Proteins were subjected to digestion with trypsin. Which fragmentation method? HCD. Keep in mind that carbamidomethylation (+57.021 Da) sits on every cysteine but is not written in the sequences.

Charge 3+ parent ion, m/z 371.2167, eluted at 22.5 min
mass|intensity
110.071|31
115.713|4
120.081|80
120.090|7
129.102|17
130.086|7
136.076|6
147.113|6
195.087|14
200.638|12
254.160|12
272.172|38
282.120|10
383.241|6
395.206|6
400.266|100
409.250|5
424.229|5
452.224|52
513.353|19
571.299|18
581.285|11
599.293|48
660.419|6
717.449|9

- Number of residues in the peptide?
  Residue count: 10.

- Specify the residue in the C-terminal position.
  Residue: lysine (K).

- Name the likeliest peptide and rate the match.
  * HGSLGFLPRK, probability 99%

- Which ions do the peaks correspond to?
  110.071 imm H | 120.081 imm F | 129.102 y1-18 | 130.086 y1-17 | 147.113 y1 | 195.087 b2 | 200.638 y3^2 | 254.160 PR internal | 282.120 b3 | 383.241 y3-17 | 395.206 b4 | 400.266 y3 | 424.229 a5 | 452.224 b5 | 513.353 y4 | 571.299 a6 | 581.285 b6-18 | 599.293 b6 | 660.419 y5 | 717.449 y6